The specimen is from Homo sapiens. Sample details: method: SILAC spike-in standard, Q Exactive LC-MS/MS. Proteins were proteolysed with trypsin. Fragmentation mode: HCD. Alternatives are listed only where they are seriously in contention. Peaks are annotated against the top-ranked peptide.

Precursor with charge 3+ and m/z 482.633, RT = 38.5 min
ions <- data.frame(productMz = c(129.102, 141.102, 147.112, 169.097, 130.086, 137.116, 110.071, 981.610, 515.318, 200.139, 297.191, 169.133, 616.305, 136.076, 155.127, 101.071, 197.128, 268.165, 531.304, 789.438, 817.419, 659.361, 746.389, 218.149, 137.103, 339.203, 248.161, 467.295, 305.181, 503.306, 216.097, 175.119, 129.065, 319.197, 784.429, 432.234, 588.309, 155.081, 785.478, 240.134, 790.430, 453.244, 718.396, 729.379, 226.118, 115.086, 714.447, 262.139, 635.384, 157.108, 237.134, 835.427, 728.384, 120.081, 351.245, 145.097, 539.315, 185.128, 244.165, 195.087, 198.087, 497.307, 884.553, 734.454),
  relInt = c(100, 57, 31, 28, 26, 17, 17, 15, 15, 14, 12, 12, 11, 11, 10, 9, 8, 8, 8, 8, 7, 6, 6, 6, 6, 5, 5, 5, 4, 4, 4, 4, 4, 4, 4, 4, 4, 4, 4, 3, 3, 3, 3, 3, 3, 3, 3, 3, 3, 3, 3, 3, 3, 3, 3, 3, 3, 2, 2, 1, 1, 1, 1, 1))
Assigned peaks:
- 129.102: y1-H2O
- 130.086: y1-NH3
- 141.102: a2
- 147.112: y1
- 169.097: b2
- 240.134: int APA
- 248.161: y2
- 268.165: int PVA
- 297.191: int PAK
- 319.197: y3
- 339.203: int PVAA
- 467.295: int PVAAK
- 497.307: y5-H2O
- 515.318: y5
- 714.447: y7
- 884.553: y9
- 981.610: y10
Possible peptides: {"PAPAKPVAAKPVATK": "secure"}
Elemental formula: C67H116N18O17; Calculated mass: 1444.8766 Da; Protein: Collagen alpha-3(VI) chain (COL6A3, P12111); Observed mass: 1444.877 Da; Residues the ladder does not order: P1-A2, P3-K5, V7-A8, A9-K10, P11-V12